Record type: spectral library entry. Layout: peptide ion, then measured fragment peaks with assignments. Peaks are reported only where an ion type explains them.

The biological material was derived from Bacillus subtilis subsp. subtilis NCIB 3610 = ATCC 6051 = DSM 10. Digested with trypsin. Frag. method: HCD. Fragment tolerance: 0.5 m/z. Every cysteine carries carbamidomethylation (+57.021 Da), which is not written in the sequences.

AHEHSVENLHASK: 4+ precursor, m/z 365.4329
209.15	999	b2
216.15	263	y2-H2O
234.18	558	y2
238.19	470	b4^2
281.80	572	b5^2
305.22	863	y3
331.33	152	b6^2
338.21	392	b3
361.12	460	prec-H2O^4
395.82	358	b7^2
399.86	295	y7^2
442.20	627	y4
449.24	166	y8^2
452.97	670	b8^2
492.95	138	y9^2
509.34	157	b9^2
798.32	356	y7
799.36	138	y7+i
904.35	200	b8
905.35	109	b8+i
Probability correct: 99%

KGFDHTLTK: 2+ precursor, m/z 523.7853
248.12	366	y2
315.12	63	b3-H2O
333.17	81	b3
361.17	228	y3
362.04	41	y3+i
430.10	59	b4-H2O
431.27	98	y7^2
448.11	176	b4
450.88	90	b8^2 or y8-H2O^2
462.17	123	y4
515.17	999	prec-H2O^2
568.26	55	b5-NH3
581.23	78	y5-H2O
585.22	87	b5
599.27	269	y5
600.27	42	y5+i
686.15	123	b6
687.30	44	b6+i
714.25	85	y6
799.34	187	b7
800.40	46	b7+i
861.37	152	y7
882.43	109	b8-H2O
900.34	258	b8
901.28	105	b8+i
918.42	583	y8
919.46	216	y8+i
Probability correct: 99%

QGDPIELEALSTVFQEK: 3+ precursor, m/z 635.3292
276.11	376	y2
404.24	265	y3
441.78	409	b8^2
477.20	382	b9^2
511.11	287	b5
533.99	343	b10^2
551.21	984	y4
640.14	785	b6
641.17	221	b6+i
650.27	382	y5
751.24	548	y6
802.31	213	y14^2
838.35	999	y7
839.49	310	y7+i
882.40	379	b8
951.38	345	y8
953.38	545	b9
Probability correct: 99%